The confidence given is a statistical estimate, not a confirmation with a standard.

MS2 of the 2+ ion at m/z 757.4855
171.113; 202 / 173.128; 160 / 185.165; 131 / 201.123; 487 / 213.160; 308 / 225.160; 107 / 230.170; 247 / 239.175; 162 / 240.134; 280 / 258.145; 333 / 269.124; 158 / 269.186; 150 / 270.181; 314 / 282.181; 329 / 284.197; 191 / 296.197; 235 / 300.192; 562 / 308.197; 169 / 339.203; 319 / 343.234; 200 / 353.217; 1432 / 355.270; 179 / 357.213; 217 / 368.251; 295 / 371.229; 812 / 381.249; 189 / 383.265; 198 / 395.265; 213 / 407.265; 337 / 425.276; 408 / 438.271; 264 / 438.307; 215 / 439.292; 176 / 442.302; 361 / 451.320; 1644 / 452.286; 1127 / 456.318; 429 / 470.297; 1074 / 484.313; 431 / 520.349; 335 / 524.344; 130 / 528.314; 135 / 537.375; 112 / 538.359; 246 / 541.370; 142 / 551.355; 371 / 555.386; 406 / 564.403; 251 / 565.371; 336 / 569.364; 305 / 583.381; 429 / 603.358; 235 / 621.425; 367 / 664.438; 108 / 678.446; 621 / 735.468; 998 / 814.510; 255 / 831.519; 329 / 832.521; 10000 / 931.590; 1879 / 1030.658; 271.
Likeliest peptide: LGLSLVVPGGGIK(+304.21)
Chance of being right: 0.99
Modifications: a TMTpro tag on K13
Theoretical neutral mass: 1512.9564 Da
Intensity explained: 72%
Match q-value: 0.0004
Protein match: Gamma-soluble NSF attachment protein (Napg, A6IXL2)
Taxon: Rattus norvegicus
Measured neutral mass: 1512.956 Da
Peaks accounted for: y6 (832.521), y7 (931.590), y1 (451.320), b4-H2O (353.217), y5 (735.468), b4 (371.229), y4 (678.446), int(SLV) (300.192), int(LS) (201.123), b5 (484.313), a5 (456.318), b6 (583.381), a6 (555.386), y3 (621.425), b6-H2O (565.371), int(GLS) (258.145), int(SLV-H2O) (282.181), int(LV) (213.160), int(GLS-H2O) (240.134), y8 (1030.658), y2 (564.403), int(VVP) (296.197), b2 (171.113), a4 (343.234), b3 (284.197), int(LS-CO) (173.128), int(PGGG) (269.124), int(LV-CO) (185.165), b7-H2O (664.438)

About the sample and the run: Species: Rattus norvegicus. Sample conditions: material: hippocampus; time: young adult (8 weeks old at start); tmt mix: ethanol gavage and water gavage rats; fraction: 17. The proteins were cleaved with trypsin. Tandem mass spectra were obtained on Q Exactive HF.